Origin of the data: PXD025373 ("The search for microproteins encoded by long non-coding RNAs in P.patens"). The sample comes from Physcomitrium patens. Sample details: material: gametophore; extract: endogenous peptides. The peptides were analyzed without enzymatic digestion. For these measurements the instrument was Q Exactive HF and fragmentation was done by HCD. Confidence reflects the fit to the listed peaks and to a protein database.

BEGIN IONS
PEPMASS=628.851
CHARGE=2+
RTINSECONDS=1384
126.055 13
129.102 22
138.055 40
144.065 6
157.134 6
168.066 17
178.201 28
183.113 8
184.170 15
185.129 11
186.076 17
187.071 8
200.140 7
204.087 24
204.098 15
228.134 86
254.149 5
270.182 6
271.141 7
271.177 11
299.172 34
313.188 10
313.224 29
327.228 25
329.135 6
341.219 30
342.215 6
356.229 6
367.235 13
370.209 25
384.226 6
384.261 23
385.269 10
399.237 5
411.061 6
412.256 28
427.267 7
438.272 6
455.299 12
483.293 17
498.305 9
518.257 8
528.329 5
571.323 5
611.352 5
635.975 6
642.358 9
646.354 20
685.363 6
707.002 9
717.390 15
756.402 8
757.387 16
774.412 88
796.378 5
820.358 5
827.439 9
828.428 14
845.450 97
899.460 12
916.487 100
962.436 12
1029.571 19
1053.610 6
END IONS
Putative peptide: AGVIAAGAKVGSANA
Confidence in the match: 75%
Not ruled out: AGVLAAGAKVGSANA (confidence 20%)
The sequence fits with Ile and with Leu.
Identified fragments for the first candidate: [(157.134, "internal-IA-CO"), (185.129, "internal-IA"), (187.071, "y2-NH3+"), (200.140, "a3+"), (204.098, "y2+"), (228.134, "b3+"), (270.182, "internal-GVI"), (271.141, "internal-AAGA"), (313.188, "internal-IAAG"), (313.224, "a4+"), (341.219, "b4+"), (356.229, "internal-GAKV"), (384.261, "a5+"), (412.256, "b5+"), (455.299, "a6+"), (483.293, "b6+"), (518.257, "y6+"), (611.352, "b8+"), (646.354, "y7+"), (717.390, "y8+"), (756.402, "y9-H2O+"), (757.387, "y9-NH3+"), (774.412, "y9+"), (827.439, "y10-H2O+"), (828.428, "y10-NH3+"), (845.450, "y10+"), (899.460, "y11-NH3+"), (916.487, "y11+"), (1029.571, "y12+"), (1053.610, "b13+")]